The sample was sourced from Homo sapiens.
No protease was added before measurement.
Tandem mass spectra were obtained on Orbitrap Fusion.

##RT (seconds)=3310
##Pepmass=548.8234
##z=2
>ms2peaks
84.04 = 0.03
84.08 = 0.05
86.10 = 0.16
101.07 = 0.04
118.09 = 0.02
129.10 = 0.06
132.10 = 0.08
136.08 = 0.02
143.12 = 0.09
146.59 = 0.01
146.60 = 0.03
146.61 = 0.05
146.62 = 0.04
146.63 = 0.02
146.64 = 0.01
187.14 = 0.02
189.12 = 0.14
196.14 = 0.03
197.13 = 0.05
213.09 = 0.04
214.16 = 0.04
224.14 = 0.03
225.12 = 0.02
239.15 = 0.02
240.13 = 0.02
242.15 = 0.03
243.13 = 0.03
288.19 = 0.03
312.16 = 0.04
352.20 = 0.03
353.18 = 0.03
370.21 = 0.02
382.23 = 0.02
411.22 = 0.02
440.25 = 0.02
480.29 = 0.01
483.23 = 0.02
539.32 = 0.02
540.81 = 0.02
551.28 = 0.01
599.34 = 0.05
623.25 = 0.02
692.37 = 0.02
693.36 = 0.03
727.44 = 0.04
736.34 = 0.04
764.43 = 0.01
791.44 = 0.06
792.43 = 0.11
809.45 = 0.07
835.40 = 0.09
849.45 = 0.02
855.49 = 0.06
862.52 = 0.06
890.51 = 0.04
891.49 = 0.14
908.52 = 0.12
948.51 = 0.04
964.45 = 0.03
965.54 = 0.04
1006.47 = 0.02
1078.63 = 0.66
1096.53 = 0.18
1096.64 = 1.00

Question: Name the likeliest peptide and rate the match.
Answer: QLQKPDVVGI [firm, 99%]

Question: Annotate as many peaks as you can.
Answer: 1096.64 precursor; 86.10 imm(L/I); 189.12 y2; 891.49 b8-NH3; 908.52 b8; 792.43 b7-NH3; 132.10 y1; 809.45 b7; 855.49 y8; 791.44 b7-H2O; 599.34 y6; 84.08 imm(K-NH3); 965.54 b9; 948.51 b9-NH3; 727.44 y7; 312.16 internal-PDV; 890.51 b8-H2O; 214.16 a2; 101.07 a1; 288.19 y3; 224.14 b2-H2O; 353.18 b3-NH3; 84.04 imm(Q-NH3); 242.15 b2; 693.36 b6-NH3; 352.20 b3-H2O; 411.22 internal-PDVV; 440.25 internal-KPDV; 225.12 b2-NH3; 370.21 b3; 692.37 b6-H2O; 480.29 b4-H2O

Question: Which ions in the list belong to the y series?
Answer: y1, y2, y3, y6, y7 and y8.